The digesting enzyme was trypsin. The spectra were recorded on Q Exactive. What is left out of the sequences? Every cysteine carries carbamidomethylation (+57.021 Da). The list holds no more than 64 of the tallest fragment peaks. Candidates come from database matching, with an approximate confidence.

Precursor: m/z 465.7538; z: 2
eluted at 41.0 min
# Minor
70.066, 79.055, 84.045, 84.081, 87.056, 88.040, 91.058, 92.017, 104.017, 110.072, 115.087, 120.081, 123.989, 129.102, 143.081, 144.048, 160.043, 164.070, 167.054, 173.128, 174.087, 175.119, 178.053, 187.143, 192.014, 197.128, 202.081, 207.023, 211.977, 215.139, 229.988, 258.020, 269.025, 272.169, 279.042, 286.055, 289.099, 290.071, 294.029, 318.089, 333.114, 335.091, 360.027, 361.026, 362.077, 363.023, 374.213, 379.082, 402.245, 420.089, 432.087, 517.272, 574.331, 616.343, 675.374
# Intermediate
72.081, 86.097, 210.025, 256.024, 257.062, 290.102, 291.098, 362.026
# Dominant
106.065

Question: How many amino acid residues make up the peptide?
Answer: It has 8 residues.

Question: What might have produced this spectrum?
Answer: NSLVDQVR
P(correct): 98%
Alternative assignments: n/a

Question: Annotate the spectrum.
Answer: y1+ = 175.119, y3+ = 402.245, y4+ = 517.272, y5+ = 616.343, b2+ = 202.081, a1+ = 87.056, a2+ = 174.087, immonium V = 72.081, immonium Q-NH3 = 84.045, immonium L/I = 86.097, immonium D = 88.040